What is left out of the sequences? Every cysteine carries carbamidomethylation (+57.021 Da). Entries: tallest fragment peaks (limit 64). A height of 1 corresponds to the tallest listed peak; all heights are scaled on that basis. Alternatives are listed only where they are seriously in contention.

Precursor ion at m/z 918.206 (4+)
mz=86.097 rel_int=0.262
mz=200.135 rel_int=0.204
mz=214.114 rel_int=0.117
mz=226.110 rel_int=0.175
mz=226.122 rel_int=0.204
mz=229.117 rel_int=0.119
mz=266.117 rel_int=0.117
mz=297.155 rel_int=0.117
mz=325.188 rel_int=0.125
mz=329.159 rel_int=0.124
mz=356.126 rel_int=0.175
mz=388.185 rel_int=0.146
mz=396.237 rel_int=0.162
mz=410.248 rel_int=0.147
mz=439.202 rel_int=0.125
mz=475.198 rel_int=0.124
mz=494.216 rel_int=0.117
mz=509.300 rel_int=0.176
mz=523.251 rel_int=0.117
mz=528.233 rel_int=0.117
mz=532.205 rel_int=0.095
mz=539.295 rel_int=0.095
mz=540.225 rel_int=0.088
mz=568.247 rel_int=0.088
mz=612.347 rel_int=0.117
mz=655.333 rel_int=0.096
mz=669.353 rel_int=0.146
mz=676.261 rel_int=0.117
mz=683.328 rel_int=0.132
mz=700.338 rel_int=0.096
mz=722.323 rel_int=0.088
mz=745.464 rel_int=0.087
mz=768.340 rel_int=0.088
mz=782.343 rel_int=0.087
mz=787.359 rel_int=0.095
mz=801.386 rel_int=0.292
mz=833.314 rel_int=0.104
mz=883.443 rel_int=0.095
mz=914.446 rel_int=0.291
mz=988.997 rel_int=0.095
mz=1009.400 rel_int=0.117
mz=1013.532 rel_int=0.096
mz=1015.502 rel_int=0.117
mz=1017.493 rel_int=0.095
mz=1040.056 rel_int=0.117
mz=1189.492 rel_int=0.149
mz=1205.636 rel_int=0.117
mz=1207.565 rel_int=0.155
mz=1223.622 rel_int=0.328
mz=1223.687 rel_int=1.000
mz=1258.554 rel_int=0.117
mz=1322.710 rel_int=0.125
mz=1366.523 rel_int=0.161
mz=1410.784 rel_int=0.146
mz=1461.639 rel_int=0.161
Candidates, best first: {"EYLQCLHFDCLLDGGVINLSVPIVLTATHEDK": 0.90}
Modified residues: only the fixed ones
Calculated monoisotopic mass: 3668.8219 Da
Intensity explained: 37%
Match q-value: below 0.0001
Organism: Homo sapiens
Neutral mass: 3668.795 Da
What each peak is: 86.097 (immonium L/I) | 388.185 (b3-H2O) | 439.202 (internal-ATHE) | 528.233 (y4) | 612.347 (y11(2+)) | 700.338 (y6) | 801.386 (y7) | 914.446 (y8) | 1013.532 (y9) | 1017.493 (b17(2+)) | 1189.492 (b9-NH3) | 1205.636 (y11-H2O) | 1223.687 (y11) | 1461.639 (b11-H2O)

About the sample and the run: Material from Homo sapiens was analysed. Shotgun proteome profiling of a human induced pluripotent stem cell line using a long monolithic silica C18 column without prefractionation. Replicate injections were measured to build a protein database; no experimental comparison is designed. Sample conditions: material: induced pluripotent stem cells; strain: 32R1-P32. Protein cleavage by trypsin. Which instrument? TripleTOF 5600.